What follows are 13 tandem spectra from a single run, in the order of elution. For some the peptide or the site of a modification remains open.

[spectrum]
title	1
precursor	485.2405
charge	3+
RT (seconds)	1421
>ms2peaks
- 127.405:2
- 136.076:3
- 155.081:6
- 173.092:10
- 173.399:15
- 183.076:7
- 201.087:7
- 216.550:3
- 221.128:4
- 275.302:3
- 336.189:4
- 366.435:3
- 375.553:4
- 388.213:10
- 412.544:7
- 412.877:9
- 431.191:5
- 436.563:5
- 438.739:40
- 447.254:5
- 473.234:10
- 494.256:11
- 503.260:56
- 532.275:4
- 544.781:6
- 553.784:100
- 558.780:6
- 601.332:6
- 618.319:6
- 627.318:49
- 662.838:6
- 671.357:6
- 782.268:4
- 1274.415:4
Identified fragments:
- 388.213: y(6)²⁺
- 438.739: y(7)²⁺
- 503.260: y(8)²⁺
- 553.784: y(9)²⁺
- 627.318: y(10)²⁺
- 662.838: y(11)²⁺
- 201.087: b(2)
- 671.357: y(5)-NH3
- 336.189: y(5)-NH3²⁺
- 494.256: y(8)-H2O²⁺
- 544.781: y(9)-H2O²⁺
- 183.076: b(2)-H2O
- 431.191: b(4)-H2O
- 173.092: a(2)
- 136.076: imm Y
Top candidate: EAFTETSPYRPR
Chance of being right: 0.99
Also possible: none in contention

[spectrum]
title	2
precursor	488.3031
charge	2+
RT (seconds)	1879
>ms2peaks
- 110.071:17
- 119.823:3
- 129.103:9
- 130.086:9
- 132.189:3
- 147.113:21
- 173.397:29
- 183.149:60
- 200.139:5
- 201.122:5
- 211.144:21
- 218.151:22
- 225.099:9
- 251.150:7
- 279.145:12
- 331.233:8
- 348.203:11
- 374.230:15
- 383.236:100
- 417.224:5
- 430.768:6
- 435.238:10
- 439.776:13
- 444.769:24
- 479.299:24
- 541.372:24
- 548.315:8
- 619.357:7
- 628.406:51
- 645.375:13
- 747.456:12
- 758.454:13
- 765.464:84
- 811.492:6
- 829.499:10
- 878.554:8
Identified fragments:
- 147.113: y(1)
- 218.151: y(2)
- 331.233: y(3)
- 541.372: y(5)
- 628.406: y(6)
- 765.464: y(7)
- 383.236: y(7)²⁺
- 878.554: y(8)
- 439.776: y(8)²⁺
- 211.144: b(2)
- 348.203: b(3)
- 435.238: b(4)
- 645.375: b(6)
- 758.454: b(7)
- 829.499: b(8)
- 129.103: y(1)-H2O
- 130.086: y(1)-NH3
- 200.139: y(2)-H2O
- 201.122: y(2)-NH3
- 747.456: y(7)-H2O
- 374.230: y(7)-H2O²⁺
- 430.768: y(8)-H2O²⁺
- 417.224: b(4)-H2O
- 811.492: b(8)-H2O
- 183.149: a(2)
- 479.299: prec-H2O²⁺
- 225.099: int(HS)
- 251.150: int(IH)
- 110.071: imm H
Top candidate: PIHSPIIAK
Chance of being right: 0.99
Also possible: none in contention

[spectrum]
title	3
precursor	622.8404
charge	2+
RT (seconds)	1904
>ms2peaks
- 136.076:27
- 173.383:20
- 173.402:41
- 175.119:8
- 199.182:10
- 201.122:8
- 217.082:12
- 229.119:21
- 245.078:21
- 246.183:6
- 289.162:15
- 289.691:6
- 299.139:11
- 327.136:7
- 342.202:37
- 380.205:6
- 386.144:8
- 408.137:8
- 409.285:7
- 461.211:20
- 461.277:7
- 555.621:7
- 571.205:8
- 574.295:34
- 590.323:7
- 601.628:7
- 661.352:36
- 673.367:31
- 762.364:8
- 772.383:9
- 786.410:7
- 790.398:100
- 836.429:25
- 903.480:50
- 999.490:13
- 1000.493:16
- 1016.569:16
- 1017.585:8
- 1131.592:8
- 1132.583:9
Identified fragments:
- 246.183: y(2)
- 461.277: y(4)
- 590.323: y(5)
- 661.352: y(6)
- 790.398: y(7)
- 903.480: y(8)
- 1016.569: y(9)
- 1131.592: y(10)
- 229.119: b(2)
- 342.202: b(3)
- 999.490: b(9)
- 772.383: y(7)-H2O
- 201.122: a(2)
Top candidate: LDLIEAETNVK
Chance of being right: 0.99
Also possible: none in contention

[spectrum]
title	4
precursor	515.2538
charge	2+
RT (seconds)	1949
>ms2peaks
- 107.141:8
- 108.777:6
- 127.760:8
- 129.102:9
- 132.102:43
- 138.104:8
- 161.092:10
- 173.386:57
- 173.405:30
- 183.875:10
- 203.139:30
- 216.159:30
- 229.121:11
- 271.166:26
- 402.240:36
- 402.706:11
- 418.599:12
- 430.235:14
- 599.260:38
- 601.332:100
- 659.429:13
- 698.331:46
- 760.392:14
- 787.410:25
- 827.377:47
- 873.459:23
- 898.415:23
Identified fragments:
- 132.102: y(1)
- 203.139: y(2)
- 599.260: b(6)
- 698.331: b(7)
- 827.377: b(8)
- 898.415: b(9)
Top candidate: GAHDAFVEAL
Chance of being right: 0.80
Also possible: none in contention

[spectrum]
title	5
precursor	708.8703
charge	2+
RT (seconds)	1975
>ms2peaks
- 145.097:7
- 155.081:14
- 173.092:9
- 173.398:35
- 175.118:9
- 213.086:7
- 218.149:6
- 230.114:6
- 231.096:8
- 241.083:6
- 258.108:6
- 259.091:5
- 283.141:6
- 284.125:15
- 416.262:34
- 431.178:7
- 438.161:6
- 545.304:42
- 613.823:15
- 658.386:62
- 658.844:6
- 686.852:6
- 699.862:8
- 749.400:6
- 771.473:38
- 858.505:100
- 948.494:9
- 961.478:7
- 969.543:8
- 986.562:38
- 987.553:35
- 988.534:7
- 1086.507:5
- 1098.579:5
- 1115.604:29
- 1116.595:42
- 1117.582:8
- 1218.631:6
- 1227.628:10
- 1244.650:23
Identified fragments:
- 175.118: y(1)
- 416.262: y(4)
- 545.304: y(5)
- 658.386: y(6)
- 771.473: y(7)
- 858.505: y(8)
- 986.562: y(9)
- 1115.604: y(10)
- 1244.650: y(11)
- 173.092: b(2)
- 431.178: b(4)
- 969.543: y(9)-NH3
- 1098.579: y(10)-NH3
- 1227.628: y(11)-NH3
- 613.823: y(11)-H2O²⁺
- 155.081: b(2)-H2O
- 284.125: b(3)-H2O
- 145.097: a(2)
- 699.862: prec-H2O²⁺
- 213.086: int(TQ(+0.98)-H2O)
- 230.114: int(Q(+0.98)Q-CO)
- 231.096: int(TQ(+0.98))
- 258.108: int(Q(+0.98)Q)
- 259.091: int(Q(+0.98)Q(+0.98))
Top candidate: ATQ(+0.98)Q(+0.98)QSLLEGAIR
Chance of being right: 0.60
Also possible: ATQQ(+0.98)Q(+0.98)SLLEGAIR, probability 0.25; ATQ(+0.98)QQ(+0.98)SLLEGAIR, probability 0.10

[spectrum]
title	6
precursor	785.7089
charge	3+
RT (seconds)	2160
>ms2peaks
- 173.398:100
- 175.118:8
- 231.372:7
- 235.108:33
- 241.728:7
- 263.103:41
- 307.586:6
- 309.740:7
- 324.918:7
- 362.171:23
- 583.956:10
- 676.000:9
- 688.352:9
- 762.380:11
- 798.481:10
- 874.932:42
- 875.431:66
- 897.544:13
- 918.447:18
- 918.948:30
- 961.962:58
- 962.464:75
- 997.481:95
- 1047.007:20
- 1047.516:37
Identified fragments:
- 175.118: y(1)
- 688.352: y(6)
- 874.932: y(15)²⁺
- 918.447: y(16)²⁺
- 961.962: y(17)²⁺
- 997.481: y(18)²⁺
- 1047.007: y(19)²⁺
- 263.103: b(2)
- 362.171: b(3)
- 235.108: a(2)
- 875.431: y(15)²⁺ M+1
- 918.948: y(16)²⁺ M+1
- 962.464: y(17)²⁺ M+1
- 1047.516: y(19)²⁺ M+1
Top candidate: DFVASSPEGERYESIAAEIER
Chance of being right: 0.90
Also possible: none in contention

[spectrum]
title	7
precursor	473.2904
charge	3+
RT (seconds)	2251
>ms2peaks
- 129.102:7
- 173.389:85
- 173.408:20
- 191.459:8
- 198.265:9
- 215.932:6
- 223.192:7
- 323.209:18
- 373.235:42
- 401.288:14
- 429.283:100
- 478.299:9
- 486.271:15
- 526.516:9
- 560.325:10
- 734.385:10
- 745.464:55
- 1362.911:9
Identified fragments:
- 478.299: y(4)
- 745.464: y(7)
- 373.235: y(7)²⁺
- 560.325: b(5)
- 129.102: y(1)-H2O
- 486.271: b(4)-NH3
Top candidate: FKVQGIPAVFAIK
Chance of being right: 0.85
Also possible: none in contention

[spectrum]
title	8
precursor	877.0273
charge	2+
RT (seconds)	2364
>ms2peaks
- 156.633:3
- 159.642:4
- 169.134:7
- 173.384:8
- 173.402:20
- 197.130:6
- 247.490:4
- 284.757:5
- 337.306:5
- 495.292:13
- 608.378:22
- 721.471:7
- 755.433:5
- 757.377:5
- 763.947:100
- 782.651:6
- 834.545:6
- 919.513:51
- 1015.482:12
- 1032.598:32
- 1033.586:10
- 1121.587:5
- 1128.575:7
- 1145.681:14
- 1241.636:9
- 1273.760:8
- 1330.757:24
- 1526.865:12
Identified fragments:
- 919.513: y(9)
- 1032.598: y(10)
- 1145.681: y(11)
- 1330.757: y(13)
- 1526.865: y(15)
- 763.947: y(15)²⁺
- 608.378: b(6)
- 721.471: b(7)
- 834.545: b(8)
- 755.433: y(15)-NH3²⁺
- 169.134: int(PV-CO)
- 197.130: int(PV)
- 495.292: int(PVGQI)
Top candidate: LLPVGQILPTSTSVSLK
Chance of being right: 0.90
Also possible: none in contention

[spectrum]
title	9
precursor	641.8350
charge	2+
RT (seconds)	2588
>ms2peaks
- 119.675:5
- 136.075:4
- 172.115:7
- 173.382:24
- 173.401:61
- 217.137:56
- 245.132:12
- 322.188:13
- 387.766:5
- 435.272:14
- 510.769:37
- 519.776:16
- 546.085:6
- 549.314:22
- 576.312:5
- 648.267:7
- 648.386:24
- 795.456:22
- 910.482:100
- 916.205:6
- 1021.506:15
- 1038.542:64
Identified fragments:
- 322.188: y(2)
- 435.272: y(3)
- 549.314: y(4)
- 648.386: y(5)
- 795.456: y(6)
- 910.482: y(7)
- 1038.542: y(8)
- 519.776: y(8)²⁺
- 576.312: y(9)²⁺
- 245.132: b(2)
- 1021.506: y(8)-NH3
- 217.137: a(2)
Top candidate: MLQN(+0.98)FVNIFR
Chance of being right: 0.99
Also possible: none in contention

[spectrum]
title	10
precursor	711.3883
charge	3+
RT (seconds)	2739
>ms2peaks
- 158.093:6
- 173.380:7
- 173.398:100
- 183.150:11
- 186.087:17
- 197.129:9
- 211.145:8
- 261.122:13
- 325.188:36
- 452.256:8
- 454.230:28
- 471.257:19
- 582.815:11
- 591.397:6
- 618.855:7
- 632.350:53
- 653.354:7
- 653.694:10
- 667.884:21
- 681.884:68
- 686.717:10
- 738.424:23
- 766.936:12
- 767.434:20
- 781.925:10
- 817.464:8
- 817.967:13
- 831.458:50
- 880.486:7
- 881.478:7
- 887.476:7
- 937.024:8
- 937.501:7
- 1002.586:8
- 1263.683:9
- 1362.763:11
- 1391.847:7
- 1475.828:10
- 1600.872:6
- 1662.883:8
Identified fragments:
- 261.122: y(3)
- 471.257: y(5)
- 197.129: b(2)
- 452.256: b(10)²⁺
- 1002.586: b(11)
- 1263.683: b(13)
- 632.350: b(13)²⁺
- 1362.763: b(14)
- 681.884: b(14)²⁺
- 1475.828: b(15)
- 738.424: b(15)²⁺
- 766.936: b(16)²⁺
- 831.458: b(17)²⁺
- 454.230: y(5)-NH3
- 881.478: y(18)-H2O²⁺
- 158.093: int(NA-CO)
- 183.150: int(PL-CO)
- 186.087: int(NA)
- 211.145: int(PL)
- 325.188: int(PLN)
- 767.434: b(16)²⁺ M+1
Top candidate: VPVGSGVLGHVFNVIGEPLNAG
Chance of being right: 0.90
Also possible: none in contention

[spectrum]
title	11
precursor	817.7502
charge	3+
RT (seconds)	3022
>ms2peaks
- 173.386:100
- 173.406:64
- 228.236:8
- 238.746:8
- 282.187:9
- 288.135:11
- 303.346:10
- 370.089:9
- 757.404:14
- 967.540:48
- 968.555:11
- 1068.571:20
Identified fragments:
- 757.404: y(6)
- 967.540: y(8)
- 1068.571: y(9)
- 288.135: b(2)
Top candidate: TWFTYNELSQITPLPIAWDR
Chance of being right: 0.60
Also possible: none in contention

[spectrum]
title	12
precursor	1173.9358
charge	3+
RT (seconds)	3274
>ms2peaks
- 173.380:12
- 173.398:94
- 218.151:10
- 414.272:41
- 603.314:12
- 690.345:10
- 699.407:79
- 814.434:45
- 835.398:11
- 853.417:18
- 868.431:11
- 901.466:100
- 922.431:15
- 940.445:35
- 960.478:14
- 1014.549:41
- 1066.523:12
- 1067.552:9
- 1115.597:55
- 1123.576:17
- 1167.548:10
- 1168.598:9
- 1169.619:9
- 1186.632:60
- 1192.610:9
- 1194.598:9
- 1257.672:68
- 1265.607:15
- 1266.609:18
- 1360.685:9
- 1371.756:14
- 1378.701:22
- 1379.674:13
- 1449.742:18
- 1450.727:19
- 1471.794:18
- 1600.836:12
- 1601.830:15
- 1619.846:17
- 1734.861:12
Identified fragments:
- 218.151: y(2)
- 414.272: y(4)
- 699.407: y(7)
- 814.434: y(8)
- 901.466: y(9)
- 1014.549: y(10)
- 1115.597: y(11)
- 1186.632: y(12)
- 1257.672: y(13)
- 1471.794: y(15)
- 1600.836: y(16)
- 603.314: b(6)
- 690.345: b(7)
- 853.417: b(8)
- 940.445: b(9)
- 1265.607: b(12)
- 1378.701: b(13)
- 1449.742: b(14)
- 1619.846: b(16)
- 1169.619: y(12)-NH3
- 1450.727: y(28)-NH3²⁺
- 835.398: b(8)-H2O
- 922.431: b(9)-H2O
- 1360.685: b(13)-H2O
- 1601.830: b(16)-H2O
- 1266.609: b(12) M+1
Top candidate: FVIDGASYSPQ(+0.98)VLAGLNWQ(+0.98)TIAATLSDPTSPVAK
Chance of being right: 0.85
Also possible: FVIDGASYSPQ(+0.98)VLAGLN(+0.98)WQTIAATLSDPTSPVAK, probability 0.10

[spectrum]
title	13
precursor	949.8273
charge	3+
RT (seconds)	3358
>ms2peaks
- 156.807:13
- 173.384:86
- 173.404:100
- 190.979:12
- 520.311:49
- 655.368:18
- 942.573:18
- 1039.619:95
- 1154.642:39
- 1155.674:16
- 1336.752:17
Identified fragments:
- 942.573: y(10)
- 1039.619: y(11)
- 520.311: y(11)²⁺
- 1154.642: y(12)
- 655.368: b(6)
Top candidate: GLLEELWTYANAM(+15.99)ALDPPAAVVLTGSK at M+1
Chance of being right: 0.45
Also possible: GLLEELW(+15.99)TYANAMALDPPAAVVLTGSK at M+1, probability 0.15

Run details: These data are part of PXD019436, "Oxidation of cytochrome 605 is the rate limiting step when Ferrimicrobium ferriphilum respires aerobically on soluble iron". The analysed material came from Ferrimicrobium acidiphilum DSM 19497. Sample details: run type: fraction series; strain: DSM 19497; material: cells; fraction: basic reverse phase fraction 05. Protease: trypsin. MS/MS on Orbitrap Fusion, fragmentation by HCD.